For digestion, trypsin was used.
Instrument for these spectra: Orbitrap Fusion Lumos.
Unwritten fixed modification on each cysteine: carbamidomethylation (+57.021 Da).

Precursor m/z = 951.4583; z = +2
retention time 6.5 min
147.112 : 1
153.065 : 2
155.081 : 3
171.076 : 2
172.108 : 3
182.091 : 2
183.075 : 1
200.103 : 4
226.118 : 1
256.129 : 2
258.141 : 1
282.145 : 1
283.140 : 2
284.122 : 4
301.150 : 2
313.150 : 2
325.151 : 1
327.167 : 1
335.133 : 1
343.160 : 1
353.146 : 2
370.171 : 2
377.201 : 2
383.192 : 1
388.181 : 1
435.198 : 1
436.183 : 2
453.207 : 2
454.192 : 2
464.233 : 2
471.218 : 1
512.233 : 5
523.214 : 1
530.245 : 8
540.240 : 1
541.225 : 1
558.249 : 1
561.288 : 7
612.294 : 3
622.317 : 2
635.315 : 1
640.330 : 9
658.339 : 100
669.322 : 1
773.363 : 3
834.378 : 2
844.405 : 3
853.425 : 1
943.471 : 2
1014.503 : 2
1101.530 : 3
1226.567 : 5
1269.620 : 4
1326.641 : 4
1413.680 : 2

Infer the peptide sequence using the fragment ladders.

The precursor has m/z 951.4583 and charge 2+, which gives a neutral mass of 1900.902 Da.

The y-ion series, read from the C-terminus, with a start of 19.018 (water plus a proton):
y1 147.112: +128.094 = K
y3 377.201: +230.089 = a gap, perhaps E + T, or M + V
y4 464.233: +87.032 = S
y5 561.288: +97.055 = P
y6 658.339: +97.051 = P
y7 773.363: +115.024 = D
y8 844.405: +71.042 = A
y9 943.471: +99.066 = V
y10 1014.503: +71.032 = A
y11 1101.530: +87.027 = S
y13 1269.620: +168.090 = a gap, perhaps A + P
y14 1326.641: +57.021 = G
y15 1413.680: +87.039 = S
Last y ion to MH+: 488.23 = residues not identified by this step

Starting from a proton (1.007), the b series reads from the N-terminus:
b2 200.103: +199.096 = a gap, perhaps A + Q
b3 301.150: +101.047 = T
b4 388.181: +87.031 = S

Joining the ladders at b 388.181 and y 1413.680: 101.06 = T

Partial sequence: [199.096]TSTSG[168.090]SAVADPPS[230.089]K.

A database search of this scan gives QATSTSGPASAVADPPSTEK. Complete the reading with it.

QA weighs 199.096, for the gap of 199.096.
PA weighs 168.090, for the gap of 168.090.
TE weighs 230.090, for the gap of 230.089.
Its calculated mass is 1900.901 Da, and the precursor gives 1900.902.

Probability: 99%
What each peak is:
147.112 y1
155.081 GP internal
172.108 a2
182.091 b2-H2O
183.075 b2-NH3
200.103 b2
226.118 GPA internal
256.129 PAS internal
258.141 y2-H2O
282.145 PPS internal
283.140 b3-H2O
284.122 b3-NH3
301.150 b3
313.150 SGPA internal
327.167 PASA internal
343.160 TSGP internal
370.171 b4-H2O
377.201 y3
383.192 VADP internal
388.181 b4
464.233 y4
471.218 b5-H2O
512.233 PPSTE internal
558.249 b6-H2O
561.288 y5
635.315 y13++
640.330 y6-H2O
658.339 y6
773.363 y7
844.405 y8
943.471 y9
1014.503 y10
1101.530 y11
1226.567 b14-H2O
1269.620 y13
1326.641 y14
1413.680 y15